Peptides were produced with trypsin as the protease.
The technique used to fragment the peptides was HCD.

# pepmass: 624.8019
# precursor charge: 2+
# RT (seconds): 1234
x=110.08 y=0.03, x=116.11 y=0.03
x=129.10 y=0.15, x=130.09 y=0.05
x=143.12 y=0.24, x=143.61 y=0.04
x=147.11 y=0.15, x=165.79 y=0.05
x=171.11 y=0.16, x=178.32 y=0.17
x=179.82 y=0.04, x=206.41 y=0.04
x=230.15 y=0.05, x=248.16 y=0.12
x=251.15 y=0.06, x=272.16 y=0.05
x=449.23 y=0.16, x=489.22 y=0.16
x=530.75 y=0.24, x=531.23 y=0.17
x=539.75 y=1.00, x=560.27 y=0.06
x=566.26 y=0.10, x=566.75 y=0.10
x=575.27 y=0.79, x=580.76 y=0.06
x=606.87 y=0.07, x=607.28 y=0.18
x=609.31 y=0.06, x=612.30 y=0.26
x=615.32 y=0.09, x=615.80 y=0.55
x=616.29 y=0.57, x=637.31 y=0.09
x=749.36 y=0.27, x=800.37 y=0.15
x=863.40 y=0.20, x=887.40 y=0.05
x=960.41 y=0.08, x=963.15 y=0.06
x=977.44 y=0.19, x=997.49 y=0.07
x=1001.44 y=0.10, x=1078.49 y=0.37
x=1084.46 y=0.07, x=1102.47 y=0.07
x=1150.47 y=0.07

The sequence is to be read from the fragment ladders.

The precursor at m/z 624.8019 with charge 2+ has a neutral mass of 1247.589 Da.

From the C-terminus, the y series, with water plus one proton (19.018) as its origin:
y1 147.11: +128.09 = K
y2 248.16: +101.05 = T
y4 449.23: +201.07 = possibly N + S (order not shown)
y5 612.30: +163.07 = Y
y6 749.36: +137.06 = H
y7 863.40: +114.04 = N
y8 977.44: +114.04 = N
y9 1078.49: +101.05 = T
Last y -> MH+ (whole peptide): 170.11 = possibly A + V, or G + L/I (order not shown)

Here is the b series, read from the N-terminus and starting from a proton (1.007):
b2 171.11: +170.10 = possibly A + V, or G + L/I (order not shown)
b3 272.16: +101.05 = T
b(n) 637.31: +365.15 = a stretch of undetermined residues
b(n) 800.37: +163.06 = Y
b(n) 887.40: +87.03 = S
b(n) 1001.44: +114.04 = N
Spacing between the final b ion and MH+ minus water: 229.15 = possibly K + T (order not shown)

Reading, N- to C-terminus: <170.10>TNNHYSNTK (unresolved stretches are given as masses).

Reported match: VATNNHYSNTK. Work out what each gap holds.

The gap of 170.10 is VA, calculated 170.106.
Calculated mass 1247.589 Da; observed 1247.589 Da.

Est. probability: 99%
Peaks accounted for: 129.10 = y1-H2O | 130.09 = y1-NH3 | 143.12 = a2 | 147.11 = y1 | 171.11 = b2 | 230.15 = y2-H2O | 248.16 = y2 | 272.16 = b3 | 449.23 = y4 | 489.22 = y8(2+) | 530.75 = y9-H2O(2+) | 531.23 = y9-NH3(2+) | 539.75 = y9(2+) | 566.26 = y10-H2O(2+) | 566.75 = y10-NH3(2+) | 575.27 = y10(2+) | 609.31 = a6 | 612.30 = y5 | 615.80 = parent-H2O(2+) | 616.29 = parent-NH3(2+) | 637.31 = b6 | 749.36 = y6 | 800.37 = b7 | 863.40 = y7 | 887.40 = b8 | 960.41 = y8-NH3 | 977.44 = y8 | 1001.44 = b9 | 1078.49 = y9 | 1084.46 = b10-H2O